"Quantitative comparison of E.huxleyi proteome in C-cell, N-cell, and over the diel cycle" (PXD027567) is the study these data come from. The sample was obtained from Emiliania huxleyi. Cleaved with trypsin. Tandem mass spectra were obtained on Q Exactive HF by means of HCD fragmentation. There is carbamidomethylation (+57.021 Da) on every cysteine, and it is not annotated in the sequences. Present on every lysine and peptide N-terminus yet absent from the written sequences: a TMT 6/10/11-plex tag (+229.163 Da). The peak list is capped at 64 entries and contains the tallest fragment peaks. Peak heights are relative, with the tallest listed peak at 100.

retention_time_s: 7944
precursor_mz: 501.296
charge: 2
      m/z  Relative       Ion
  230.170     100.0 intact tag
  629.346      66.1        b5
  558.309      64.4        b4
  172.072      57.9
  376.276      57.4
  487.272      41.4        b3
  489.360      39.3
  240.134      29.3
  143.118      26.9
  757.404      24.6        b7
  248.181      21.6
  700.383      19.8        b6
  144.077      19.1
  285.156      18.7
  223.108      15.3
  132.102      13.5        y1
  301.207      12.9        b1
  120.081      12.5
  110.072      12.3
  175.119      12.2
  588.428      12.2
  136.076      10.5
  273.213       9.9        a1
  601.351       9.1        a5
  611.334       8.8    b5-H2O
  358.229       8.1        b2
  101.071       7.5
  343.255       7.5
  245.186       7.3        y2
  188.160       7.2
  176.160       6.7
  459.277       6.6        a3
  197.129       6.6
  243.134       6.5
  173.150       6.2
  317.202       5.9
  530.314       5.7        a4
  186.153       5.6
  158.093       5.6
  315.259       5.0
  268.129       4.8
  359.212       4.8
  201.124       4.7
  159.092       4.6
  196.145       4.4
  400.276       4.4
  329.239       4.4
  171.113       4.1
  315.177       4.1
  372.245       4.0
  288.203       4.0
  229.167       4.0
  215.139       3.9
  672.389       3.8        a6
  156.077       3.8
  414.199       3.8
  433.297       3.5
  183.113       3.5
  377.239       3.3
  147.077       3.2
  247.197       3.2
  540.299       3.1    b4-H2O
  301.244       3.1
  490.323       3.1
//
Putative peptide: AGEAAAGLL
Confidence: high
Alternative assignments: none
PTMs: only the fixed ones
Molecular formula: C41[13C]4H77N10[15N]O14
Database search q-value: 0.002
Measured neutral mass: 1000.577 Da